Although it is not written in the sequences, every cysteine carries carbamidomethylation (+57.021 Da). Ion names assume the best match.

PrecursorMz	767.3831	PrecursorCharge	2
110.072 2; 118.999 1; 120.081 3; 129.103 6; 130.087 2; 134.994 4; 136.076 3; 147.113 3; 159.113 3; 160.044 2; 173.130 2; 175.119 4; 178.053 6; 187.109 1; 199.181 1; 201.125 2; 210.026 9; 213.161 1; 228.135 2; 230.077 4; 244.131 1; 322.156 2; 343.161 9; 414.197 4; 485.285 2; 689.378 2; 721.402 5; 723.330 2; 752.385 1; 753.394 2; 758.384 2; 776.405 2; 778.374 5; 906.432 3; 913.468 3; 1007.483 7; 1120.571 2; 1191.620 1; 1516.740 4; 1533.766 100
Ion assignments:
129.103 y1-H2O
130.087 y1-NH3
136.076 imm(Y)
147.113 y1
201.125 y2-NH3
230.077 b2
343.161 b3
414.197 b4
758.384 precursor-H2O++
778.374 y7
906.432 y9
1007.483 y10
1120.571 y11
1533.766 precursor
Plausible peptides:
1) NDLAITGAPDNAYAK (0.99)
Modified residues: none | Monoisotopic mass: 1532.7471 Da | Error: +3.0 ppm | Share of listed intensity explained: 69% | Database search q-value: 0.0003 | Measured neutral mass: 1532.752 Da | Stretches of unproven order: N1-D2, G7-A8, P9-A14

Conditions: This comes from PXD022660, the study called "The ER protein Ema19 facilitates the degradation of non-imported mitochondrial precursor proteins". Species in the dataset: Chlamydomonas reinhardtii and Saccharomyces cerevisiae. Recorded for this sample: material: cell lysate; medium: full medium with 2% glucose; extract: GFP-Trap co-immunoprecipitation, on-bead tryptic digest. The proteins had been digested by trypsin. Acquisition was done on Q Exactive HF. Fragment m/z values are singly charged equivalents where a charge could be assigned, and as recorded otherwise.